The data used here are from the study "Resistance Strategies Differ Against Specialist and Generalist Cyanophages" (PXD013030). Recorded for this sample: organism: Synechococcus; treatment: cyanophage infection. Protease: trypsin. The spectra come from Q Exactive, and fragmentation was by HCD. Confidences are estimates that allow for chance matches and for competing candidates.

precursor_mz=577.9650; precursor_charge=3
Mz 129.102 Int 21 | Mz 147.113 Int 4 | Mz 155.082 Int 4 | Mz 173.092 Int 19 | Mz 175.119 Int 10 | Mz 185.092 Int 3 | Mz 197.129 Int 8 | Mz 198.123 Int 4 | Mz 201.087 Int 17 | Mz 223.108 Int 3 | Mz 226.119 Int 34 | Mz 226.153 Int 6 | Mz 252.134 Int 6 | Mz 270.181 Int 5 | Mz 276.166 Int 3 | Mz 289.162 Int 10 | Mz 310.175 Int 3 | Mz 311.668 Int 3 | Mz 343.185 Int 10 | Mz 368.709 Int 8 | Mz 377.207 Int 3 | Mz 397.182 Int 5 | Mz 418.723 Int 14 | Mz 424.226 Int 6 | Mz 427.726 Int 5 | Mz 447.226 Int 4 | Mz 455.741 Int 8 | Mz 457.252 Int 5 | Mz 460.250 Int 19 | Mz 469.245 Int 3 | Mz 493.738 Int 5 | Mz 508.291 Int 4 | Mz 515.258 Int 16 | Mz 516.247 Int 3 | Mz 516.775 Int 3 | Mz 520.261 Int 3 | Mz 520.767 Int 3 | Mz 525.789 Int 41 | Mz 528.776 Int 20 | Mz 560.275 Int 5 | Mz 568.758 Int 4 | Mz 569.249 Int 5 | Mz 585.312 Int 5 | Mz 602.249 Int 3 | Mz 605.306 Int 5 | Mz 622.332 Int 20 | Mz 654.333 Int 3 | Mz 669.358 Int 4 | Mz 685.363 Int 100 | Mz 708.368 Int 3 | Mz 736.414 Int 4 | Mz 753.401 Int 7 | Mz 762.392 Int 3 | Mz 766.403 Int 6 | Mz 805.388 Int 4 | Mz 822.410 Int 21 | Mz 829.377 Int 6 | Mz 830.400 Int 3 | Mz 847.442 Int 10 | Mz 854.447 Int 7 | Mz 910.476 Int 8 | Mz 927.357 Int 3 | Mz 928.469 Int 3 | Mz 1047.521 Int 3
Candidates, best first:
  AEPKPNANPQPQPTSR (0.90)
Precursor mass error: +1.8 ppm; Bond coverage: 7 of 15; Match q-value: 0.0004; Order taken from the database: A1-E2, P3-P5, N6-A7, P9-Q10, P11-Q12, P13-S15
Ion assignments:
173.092: a2
175.119: y1
198.123: internal PQ-CO
201.087: b2
226.119: internal PQ
343.185: y6++
397.182: internal PNAN
447.226: y8-NH3++
455.741: y8++
460.250: y4
508.291: internal PKPNA
515.258: b10-H2O++
605.306: y11++
622.332: internal PKPNAN
685.363: y6
708.368: b7
766.403: y14++
805.388: b8-NH3
822.410: b8
910.476: y8
1047.521: b10